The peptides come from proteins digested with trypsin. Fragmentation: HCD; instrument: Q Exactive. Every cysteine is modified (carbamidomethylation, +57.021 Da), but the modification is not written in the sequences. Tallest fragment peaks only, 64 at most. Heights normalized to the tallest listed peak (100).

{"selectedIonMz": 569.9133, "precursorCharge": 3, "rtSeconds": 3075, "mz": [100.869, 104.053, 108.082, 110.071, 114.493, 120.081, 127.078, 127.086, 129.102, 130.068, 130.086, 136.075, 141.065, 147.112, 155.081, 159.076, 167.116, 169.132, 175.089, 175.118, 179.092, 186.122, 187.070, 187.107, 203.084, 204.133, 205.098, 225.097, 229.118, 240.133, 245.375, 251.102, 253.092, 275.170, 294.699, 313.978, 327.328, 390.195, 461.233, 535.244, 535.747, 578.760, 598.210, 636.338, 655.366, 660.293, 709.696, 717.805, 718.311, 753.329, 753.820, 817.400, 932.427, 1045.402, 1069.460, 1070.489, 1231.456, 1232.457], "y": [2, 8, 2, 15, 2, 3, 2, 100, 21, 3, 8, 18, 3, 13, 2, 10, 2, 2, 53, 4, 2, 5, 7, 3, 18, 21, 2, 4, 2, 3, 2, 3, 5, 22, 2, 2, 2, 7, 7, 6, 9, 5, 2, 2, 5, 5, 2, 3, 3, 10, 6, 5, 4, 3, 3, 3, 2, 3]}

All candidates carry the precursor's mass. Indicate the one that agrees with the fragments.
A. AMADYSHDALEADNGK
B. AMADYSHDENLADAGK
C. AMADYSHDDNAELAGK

Select B (AMADYSHDENLADAGK). The b and y ions that match come to 10 for A, 13 for B and 11 for C.

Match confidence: very strong
Explained peaks:
* 147.112 = y1
* 204.133 = y2
* 275.170 = y3
* 390.195 = y4
* 461.233 = y5
* 817.400 = y8
* 932.427 = y9
* 535.244 = y10^2
* 578.760 = y11^2
* 660.293 = y12^2
* 717.805 = y13^2
* 753.329 = y14^2
* 203.084 = b2
* 129.102 = y1-H2O
* 130.086 = y1-NH3
* 186.122 = y2-H2O
* 187.107 = y2-NH3
* 175.089 = a2
* 159.076 = internal-AD-CO
* 187.070 = internal-AD
* 225.097 = internal-SH
* 251.102 = internal-YS
* 253.092 = internal-HD
* 104.053 = M immonium
* 110.071 = H immonium
* 136.075 = Y immonium
* 718.311 = y13^2 13C